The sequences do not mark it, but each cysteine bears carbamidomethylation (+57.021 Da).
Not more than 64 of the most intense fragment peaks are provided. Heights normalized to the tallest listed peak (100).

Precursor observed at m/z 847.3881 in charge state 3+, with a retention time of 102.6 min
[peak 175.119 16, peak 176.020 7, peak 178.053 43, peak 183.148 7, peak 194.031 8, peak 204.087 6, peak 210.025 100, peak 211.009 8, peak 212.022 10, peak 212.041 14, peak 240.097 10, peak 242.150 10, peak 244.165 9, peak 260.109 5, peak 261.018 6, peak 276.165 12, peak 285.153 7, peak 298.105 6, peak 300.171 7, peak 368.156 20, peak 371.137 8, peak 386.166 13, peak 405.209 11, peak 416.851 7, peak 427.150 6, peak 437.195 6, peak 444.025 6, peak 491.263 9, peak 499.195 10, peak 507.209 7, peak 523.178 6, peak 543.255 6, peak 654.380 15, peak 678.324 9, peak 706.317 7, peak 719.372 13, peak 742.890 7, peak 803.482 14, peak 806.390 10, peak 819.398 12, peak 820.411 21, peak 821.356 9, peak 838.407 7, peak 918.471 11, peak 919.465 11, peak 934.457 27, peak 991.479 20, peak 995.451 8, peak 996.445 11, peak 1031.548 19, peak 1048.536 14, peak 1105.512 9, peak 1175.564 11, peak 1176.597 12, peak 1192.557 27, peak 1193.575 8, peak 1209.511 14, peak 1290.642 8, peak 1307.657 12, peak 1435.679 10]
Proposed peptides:
  IWENYVEGEEVSNGNTNTVETR, firm, 99%
Monoisotopic mass: 2539.1463 Da; Precursor mass error: -1.5 ppm; Share of listed intensity explained: 24%; Order not fixed by the main ion series: I1-W2, E3-N4, V6-V11, N17-V19
Annotated peaks: 175.119 y1+; 276.165 y2+; 300.171 b2+; 405.209 y3+; 543.255 b4+; 678.324 a5+; 706.317 b5+; 719.372 y6+; 820.411 y7+; 934.457 y8+; 991.479 y9+; 1105.512 y10+; 1192.557 y11+

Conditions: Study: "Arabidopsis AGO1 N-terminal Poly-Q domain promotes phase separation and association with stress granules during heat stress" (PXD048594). The analysed material came from Arabidopsis thaliana. Sample conditions: material: seedlings, GFP immunoprecipitate. Proteolytic enzyme: trypsin. What were the spectra measured on? Q Exactive Plus.